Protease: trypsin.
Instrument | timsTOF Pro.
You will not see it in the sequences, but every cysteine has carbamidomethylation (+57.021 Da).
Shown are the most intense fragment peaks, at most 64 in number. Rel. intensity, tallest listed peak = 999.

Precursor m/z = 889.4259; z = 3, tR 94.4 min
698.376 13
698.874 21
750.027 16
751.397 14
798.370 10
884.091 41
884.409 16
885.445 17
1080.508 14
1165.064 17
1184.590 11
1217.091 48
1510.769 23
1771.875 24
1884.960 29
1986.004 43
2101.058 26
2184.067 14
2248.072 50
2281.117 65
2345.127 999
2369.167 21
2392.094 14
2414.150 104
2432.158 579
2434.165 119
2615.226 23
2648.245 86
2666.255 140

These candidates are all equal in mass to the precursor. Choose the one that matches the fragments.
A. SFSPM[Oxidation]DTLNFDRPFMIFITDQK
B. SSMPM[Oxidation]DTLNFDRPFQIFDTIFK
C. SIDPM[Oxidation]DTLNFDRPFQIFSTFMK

The answer is A. How many b and y ions match? 10 for A, 0 for B and 0 for C.

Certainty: 0.99
Peak annotations:
  698.376 y11++
  698.874 y11++ isotope
  751.397 y6
  1510.769 y12
  1771.875 y14
  1884.960 y15
  1986.004 y16
  2184.067 y18-CH4SO
  2248.072 y18
  2281.117 y19-CH4SO
  2345.127 y19
  2392.094 b20
  2414.150 y20-H2O
  2432.158 y20
  2666.255 precursor